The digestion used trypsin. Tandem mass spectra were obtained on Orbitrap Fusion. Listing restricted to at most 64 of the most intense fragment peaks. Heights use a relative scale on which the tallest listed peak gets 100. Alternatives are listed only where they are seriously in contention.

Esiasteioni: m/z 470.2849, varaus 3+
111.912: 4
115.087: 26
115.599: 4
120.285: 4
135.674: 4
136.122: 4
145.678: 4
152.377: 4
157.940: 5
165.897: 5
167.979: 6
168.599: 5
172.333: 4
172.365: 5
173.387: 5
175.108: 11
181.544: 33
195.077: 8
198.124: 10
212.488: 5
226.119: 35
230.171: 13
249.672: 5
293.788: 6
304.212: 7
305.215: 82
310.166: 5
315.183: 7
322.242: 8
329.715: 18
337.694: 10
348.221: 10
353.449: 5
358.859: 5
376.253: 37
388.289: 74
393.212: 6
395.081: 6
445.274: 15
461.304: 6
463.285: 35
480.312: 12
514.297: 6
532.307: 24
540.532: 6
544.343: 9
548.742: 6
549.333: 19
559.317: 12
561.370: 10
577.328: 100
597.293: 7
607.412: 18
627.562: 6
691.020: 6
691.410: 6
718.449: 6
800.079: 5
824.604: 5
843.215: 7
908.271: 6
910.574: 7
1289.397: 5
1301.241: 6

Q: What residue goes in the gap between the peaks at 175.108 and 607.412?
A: Subtraction gives 432.304, which matches the residue mass of lysine (K) with a TMTpro tag (432.302).

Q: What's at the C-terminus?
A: Glycine, written G.

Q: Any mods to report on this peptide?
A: Modified: yes (a TMTpro tag on the N-terminus and a TMTpro tag on K6).

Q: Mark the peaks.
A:
y2	175.108
y3²⁺	304.212
cleaved tag	305.215
b1	376.253
b2-H2O	445.274
b2	463.285
a3	549.333
b3-H2O	559.317
b3	577.328
y3	607.412
y4-NH3	718.449

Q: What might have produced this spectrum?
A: (+304.21)-ASNPQK(+304.21)VG
How sure: 95%